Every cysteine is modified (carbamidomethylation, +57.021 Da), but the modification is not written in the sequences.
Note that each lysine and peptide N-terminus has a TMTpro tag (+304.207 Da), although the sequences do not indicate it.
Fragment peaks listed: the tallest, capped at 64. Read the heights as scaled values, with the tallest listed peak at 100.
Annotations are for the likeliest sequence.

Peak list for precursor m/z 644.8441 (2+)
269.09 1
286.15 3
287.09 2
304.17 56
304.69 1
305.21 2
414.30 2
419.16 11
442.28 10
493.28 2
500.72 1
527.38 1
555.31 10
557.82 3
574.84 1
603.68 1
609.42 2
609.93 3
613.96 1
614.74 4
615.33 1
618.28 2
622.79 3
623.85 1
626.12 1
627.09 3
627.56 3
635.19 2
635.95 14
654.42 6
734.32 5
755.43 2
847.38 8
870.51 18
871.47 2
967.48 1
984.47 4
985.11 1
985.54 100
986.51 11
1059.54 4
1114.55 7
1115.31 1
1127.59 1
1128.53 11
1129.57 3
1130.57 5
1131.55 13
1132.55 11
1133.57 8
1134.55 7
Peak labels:
304.17	y2
419.16	y3
734.32	y6
847.38	y7
442.28	b1
555.31	b2
654.42	b3
755.43	b4
870.51	b5
985.54	b6
493.28	b6^2
1114.55	b7
557.82	b7^2
286.15	y2-H2O
967.48	b6-H2O
414.30	a1
527.38	a2
635.95	precursor-H2O^2
871.47	b5 iso1
986.51	b6 iso1
Candidates:
#1 HIVTDDER | firm, 99%
Elemental formula: C48[13C]7H90N14[15N]2O19
Calculated mass: 1287.6744 Da
Precursor mass error: -0.6 ppm
Explained intensity: 72%
Cleavages seen: 7 of 7
Order not shown by the fragments: none

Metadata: The sample derives from Streptomyces formicae. The sample: material: whole-cell biomass; medium: SFM agar; time: 5 days growth. Digestion protease: trypsin. Instrument = Orbitrap Eclipse; fragmentation = CID. Fragment tolerance: 0.5 m/z.